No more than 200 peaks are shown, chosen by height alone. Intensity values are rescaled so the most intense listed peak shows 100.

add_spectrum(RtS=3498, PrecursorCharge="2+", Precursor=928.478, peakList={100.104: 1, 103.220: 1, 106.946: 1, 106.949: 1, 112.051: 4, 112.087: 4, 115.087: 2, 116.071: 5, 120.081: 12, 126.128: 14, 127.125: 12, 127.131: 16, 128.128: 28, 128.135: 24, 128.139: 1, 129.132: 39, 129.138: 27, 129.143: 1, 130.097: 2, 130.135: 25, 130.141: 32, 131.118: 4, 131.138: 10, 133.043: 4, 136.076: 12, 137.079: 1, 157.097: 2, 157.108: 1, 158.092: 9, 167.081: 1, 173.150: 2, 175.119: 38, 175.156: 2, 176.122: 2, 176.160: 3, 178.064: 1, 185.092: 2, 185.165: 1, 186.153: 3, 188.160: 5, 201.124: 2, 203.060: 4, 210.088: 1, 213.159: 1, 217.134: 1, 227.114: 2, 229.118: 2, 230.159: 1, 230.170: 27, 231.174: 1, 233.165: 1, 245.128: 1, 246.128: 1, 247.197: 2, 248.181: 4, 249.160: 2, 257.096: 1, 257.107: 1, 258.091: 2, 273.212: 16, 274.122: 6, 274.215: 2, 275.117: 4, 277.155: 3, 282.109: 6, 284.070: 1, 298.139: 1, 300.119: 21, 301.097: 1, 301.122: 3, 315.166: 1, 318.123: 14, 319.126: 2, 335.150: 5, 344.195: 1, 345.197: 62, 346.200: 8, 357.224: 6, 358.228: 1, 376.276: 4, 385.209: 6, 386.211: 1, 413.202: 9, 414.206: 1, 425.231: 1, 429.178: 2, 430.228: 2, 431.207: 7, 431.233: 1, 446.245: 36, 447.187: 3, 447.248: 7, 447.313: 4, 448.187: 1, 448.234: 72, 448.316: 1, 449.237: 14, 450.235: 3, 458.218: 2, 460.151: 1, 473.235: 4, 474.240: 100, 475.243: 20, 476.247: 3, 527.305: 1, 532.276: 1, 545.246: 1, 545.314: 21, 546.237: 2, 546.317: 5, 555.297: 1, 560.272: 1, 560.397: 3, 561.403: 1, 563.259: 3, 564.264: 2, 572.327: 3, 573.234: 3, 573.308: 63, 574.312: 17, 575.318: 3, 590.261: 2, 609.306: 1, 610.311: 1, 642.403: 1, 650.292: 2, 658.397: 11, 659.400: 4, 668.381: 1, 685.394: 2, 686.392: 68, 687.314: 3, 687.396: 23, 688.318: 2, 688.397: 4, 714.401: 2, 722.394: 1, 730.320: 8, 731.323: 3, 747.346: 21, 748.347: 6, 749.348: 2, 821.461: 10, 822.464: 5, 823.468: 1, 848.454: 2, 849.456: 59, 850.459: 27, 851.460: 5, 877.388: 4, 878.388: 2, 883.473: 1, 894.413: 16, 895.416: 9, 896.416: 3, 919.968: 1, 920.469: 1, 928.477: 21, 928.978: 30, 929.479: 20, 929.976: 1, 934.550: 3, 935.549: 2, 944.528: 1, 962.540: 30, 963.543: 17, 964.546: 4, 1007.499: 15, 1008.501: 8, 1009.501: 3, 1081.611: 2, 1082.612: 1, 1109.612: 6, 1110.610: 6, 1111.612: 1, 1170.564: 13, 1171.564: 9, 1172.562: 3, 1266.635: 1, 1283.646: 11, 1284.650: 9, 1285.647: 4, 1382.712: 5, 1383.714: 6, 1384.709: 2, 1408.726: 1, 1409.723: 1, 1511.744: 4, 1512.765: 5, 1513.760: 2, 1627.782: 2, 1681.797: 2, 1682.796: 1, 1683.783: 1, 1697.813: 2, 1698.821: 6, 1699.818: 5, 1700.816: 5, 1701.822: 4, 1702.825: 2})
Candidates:
1) [TMT6plex]-DEVLYLFPSDLC[Carbamidomethyl]R (secure)
From protein: Lysosome membrane protein 2 (Scarb2, O35114)
Taxon: Mus musculus
Annotation: R-NH3 immonium = 112.087; F immonium = 120.081; tag reporter = 126.128; tag reporter = 127.125; tag reporter = 127.131; tag reporter = 128.128; tag reporter = 128.135; tag reporter = 128.139; tag reporter = 129.132; tag reporter = 129.138; tag reporter = 129.143; tag reporter = 130.135; tag reporter = 130.141; tag reporter = 131.138; C(cam) immonium = 133.043; Y immonium = 136.076; Y immonium isotope = 137.079; int(PS-CO) = 157.097; y1-H2O = 157.108; y1-NH3 = 158.092; int(PS-H2O) = 167.081; y1 = 175.119; y1 isotope = 176.122; int(PS) = 185.092; int(VL-CO) = 185.165; int(EV-CO) = 201.124; int(VL) = 213.159; int(FP-CO) = 217.134; int(EV) = 229.118; whole tag = 230.170; whole tag isotope = 231.174; int(FP) = 245.128; int(LC[Carbamidomethyl]-CO) = 246.128; int(LY-CO) = 249.160; int(LC[Carbamidomethyl]) = 274.122; int(LY) = 277.155; int(PSD-H2O) = 282.109; int(PSD) = 300.119; int(PSD) isotope = 301.122; y2-NH3 = 318.123; y2-NH3 isotope = 319.126; y2 = 335.150; b1 = 345.197; b1 isotope = 346.200; int(PSDL) = 413.202; int(PSDL) isotope = 414.206; y3-NH3 = 431.207; a2 = 446.245; int(FPSD) = 447.187; a2 isotope = 447.248; int(FPSD) isotope = 448.187; y3 = 448.234; y3 isotope = 449.237; b2 = 474.240; b2 isotope = 475.243; b2 2nd isotope = 476.247; y4-H2O = 545.246; a3 = 545.314; y4-NH3 = 546.237; a3 isotope = 546.317; b3-H2O = 555.297; y4 = 563.259; y4 isotope = 564.264; int(PSDLC[Carbamidomethyl]) = 573.234; b3 = 573.308; b3 isotope = 574.312; b3 2nd isotope = 575.318; y5 = 650.292; a4 = 658.397; a4 isotope = 659.400; b4-H2O = 668.381; b4 = 686.392; b4 isotope = 687.396; b4 2nd isotope = 688.397; y6-NH3 = 730.320; y6-NH3 isotope = 731.323; y6 = 747.346; y6 isotope = 748.347; y6 2nd isotope = 749.348; a5 = 821.461; a5 isotope = 822.464; a5 2nd isotope = 823.468; b5 = 849.456; b5 isotope = 850.459; b5 2nd isotope = 851.460; y7-NH3 = 877.388; y7-NH3 isotope = 878.388; y7 = 894.413; y7 isotope = 895.416; y7 2nd isotope = 896.416; p-NH3^2 = 919.968; p-NH3^2 isotope = 920.469; p^2 = 928.477; p^2 isotope = 928.978; p^2 2nd isotope = 929.479; p^2 3rd isotope = 929.976; a6 = 934.550; a6 isotope = 935.549; b6-H2O = 944.528; b6 = 962.540; b6 isotope = 963.543; b6 2nd isotope = 964.546; y8 = 1007.499; y8 isotope = 1008.501; y8 2nd isotope = 1009.501; a7 = 1081.611; a7 isotope = 1082.612; b7 = 1109.612; b7 isotope = 1110.610; b7 2nd isotope = 1111.612; y9 = 1170.564; y9 isotope = 1171.564; y9 2nd isotope = 1172.562; y10 = 1283.646; y10 isotope = 1284.650; y10 2nd isotope = 1285.647; y11 = 1382.712; y11 isotope = 1383.714; y11 2nd isotope = 1384.709; b10 = 1408.726; b10 isotope = 1409.723; y12 = 1511.744

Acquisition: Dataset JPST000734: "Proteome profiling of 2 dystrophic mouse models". The material is from Mus musculus. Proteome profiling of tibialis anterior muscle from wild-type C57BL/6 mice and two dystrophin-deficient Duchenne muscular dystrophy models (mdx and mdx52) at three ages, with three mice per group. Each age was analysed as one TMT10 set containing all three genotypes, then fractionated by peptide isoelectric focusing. The sample: strain: C57BL/6 background; material: tibialis anterior muscle; health: mixed: healthy and Duchenne muscular dystrophy models; multiplexed genotypes: wild type, mdx, mdx52 (3 mice each); fraction: IEF fraction 09. Proteolysis: trypsin. Which instrument and fragmentation? Q Exactive and HCD.